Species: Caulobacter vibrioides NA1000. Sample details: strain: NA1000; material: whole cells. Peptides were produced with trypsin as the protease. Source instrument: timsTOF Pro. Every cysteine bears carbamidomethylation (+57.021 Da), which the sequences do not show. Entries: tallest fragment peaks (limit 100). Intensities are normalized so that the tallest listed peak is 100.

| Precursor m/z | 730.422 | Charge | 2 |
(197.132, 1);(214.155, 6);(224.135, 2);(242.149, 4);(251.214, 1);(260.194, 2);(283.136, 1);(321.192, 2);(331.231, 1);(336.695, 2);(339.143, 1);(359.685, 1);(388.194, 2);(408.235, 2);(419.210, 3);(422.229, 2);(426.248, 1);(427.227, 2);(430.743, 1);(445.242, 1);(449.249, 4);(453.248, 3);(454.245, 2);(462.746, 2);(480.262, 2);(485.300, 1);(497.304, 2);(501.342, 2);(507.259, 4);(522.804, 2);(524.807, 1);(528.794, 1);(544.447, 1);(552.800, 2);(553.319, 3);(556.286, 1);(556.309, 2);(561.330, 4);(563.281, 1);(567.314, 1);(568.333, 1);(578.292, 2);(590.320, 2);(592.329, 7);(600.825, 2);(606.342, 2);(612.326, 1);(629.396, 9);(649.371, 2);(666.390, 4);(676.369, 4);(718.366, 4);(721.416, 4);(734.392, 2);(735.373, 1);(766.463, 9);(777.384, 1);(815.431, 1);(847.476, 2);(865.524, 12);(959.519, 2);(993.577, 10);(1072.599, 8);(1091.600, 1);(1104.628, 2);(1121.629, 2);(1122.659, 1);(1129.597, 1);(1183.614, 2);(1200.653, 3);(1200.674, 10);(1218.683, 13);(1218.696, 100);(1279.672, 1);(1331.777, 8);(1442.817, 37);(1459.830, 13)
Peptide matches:
* QLPQGAVHQGLALK: very strong, 99%
Chemical formula: C65H110N20O18; Intensity explained: 63%; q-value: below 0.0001; Measured neutral mass: 1458.829 Da
Ions assigned: a2 = 214.155, b2-H2O = 224.135, b2 = 242.149, y2 = 260.194, b3-H2O = 321.192, y3 = 331.231, b4-H2O = 449.249, int PQGAV = 453.248, b9++ = 480.262, y10++ = 497.304, y5 = 501.342, b5-NH3 = 507.259, b11-H2O++ = 556.309, y11++ = 561.330, b6-NH3 = 578.292, b12++ = 600.825, y6 = 629.396, y13++ = 666.390, b7-H2O = 676.369, precursor-H2O++ = 721.416, y7 = 766.463, y8 = 865.524, b9 = 959.519, y10 = 993.577, y11-NH3 = 1104.628, y11 = 1121.629, b11 = 1129.597, b12-NH3 = 1183.614, b12 = 1200.653, y12 = 1218.696, y13 = 1331.777, precursor = 1459.830